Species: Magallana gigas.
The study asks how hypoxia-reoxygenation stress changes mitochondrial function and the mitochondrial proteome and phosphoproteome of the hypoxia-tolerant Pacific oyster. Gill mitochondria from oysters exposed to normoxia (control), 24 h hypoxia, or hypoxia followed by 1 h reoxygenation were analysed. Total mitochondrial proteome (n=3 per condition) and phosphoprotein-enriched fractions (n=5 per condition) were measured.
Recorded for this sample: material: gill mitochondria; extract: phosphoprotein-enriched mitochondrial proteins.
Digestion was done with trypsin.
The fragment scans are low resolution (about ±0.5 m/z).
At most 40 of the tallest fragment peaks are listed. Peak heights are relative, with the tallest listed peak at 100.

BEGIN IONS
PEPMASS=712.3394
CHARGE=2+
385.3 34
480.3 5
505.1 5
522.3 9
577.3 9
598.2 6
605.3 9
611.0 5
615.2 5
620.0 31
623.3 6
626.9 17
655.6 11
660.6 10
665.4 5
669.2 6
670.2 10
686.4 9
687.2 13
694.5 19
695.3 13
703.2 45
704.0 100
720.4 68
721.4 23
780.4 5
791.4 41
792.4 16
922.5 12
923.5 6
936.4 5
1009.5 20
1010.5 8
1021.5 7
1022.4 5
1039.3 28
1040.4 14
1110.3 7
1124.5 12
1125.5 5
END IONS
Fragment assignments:
720.4,y6
703.2,parent-H2O++
791.4,y7
385.3,y3
620.0,y11++
1039.3,b10
721.4,y6 isotope
1009.5,y9
792.4,y7 isotope
1040.4,b10 isotope
687.2,b7-NH3
922.5,y8
1124.5,y10
522.3,y4
605.3,y5-H2O
1010.5,y9 isotope
1021.5,b10-H2O
923.5,y8 isotope
623.3,y5
1125.5,y10 isotope
615.2,b6-H2O
Putative peptide: NANDSMAPTHPIR
Assignment confidence: very high, 99%
Alternative assignments: none
Mods: none; Chemical formula: C58H94N20O20S; Mass error: -2.2 ppm; Matched intensity: 62%; Cleavages seen: 9 of 12; Neutral mass: 1422.664 Da